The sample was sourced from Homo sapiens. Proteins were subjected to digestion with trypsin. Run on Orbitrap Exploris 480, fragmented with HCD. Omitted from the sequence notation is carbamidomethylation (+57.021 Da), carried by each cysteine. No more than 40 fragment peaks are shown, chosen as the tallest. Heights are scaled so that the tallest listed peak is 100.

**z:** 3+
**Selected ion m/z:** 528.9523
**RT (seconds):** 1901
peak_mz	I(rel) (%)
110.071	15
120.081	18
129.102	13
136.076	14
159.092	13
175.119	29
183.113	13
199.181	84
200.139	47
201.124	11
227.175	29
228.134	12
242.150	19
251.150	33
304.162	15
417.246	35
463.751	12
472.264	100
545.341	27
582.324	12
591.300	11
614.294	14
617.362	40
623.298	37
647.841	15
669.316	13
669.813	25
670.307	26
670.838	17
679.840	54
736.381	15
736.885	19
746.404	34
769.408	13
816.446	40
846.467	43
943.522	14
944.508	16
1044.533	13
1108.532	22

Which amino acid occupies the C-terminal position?
Arginine, symbol R.

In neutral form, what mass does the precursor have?
1583.835 Da = 3 × (m/z − 1.00728).

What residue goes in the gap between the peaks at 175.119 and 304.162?
Gap 129.043: glutamate (E), residue mass 129.043.

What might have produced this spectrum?
IILHNTM[Oxidation]ESLLER - near certain

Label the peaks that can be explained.
mz,ion
175.119,y1
304.162,y2
417.246,y3
617.362,y5
746.404,y6
1108.532,y9
623.298,y10++
679.840,y11++
736.381,y12++
227.175,b2
1044.533,y9-CH4SO
591.300,y10-CH4SO++
614.294,y10-H2O++
647.841,y11-CH4SO++
670.838,y11-H2O++
199.181,a2
183.113,int(SL-H2O)
201.124,int(SL)
251.150,int(LH)
110.071,imm H
736.885,y12++ isotope

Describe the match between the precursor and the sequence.
The deviation from the calculated m/z of 528.9520 is +0.6 ppm.

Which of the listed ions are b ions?
b2.

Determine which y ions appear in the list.
y1, y2, y3, y5, y6, y9, y10, y11 and y12.

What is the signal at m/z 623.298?
m/z 623.298 represents y10++, namely the last 10 residues (HNTMESLLER), charge 2+.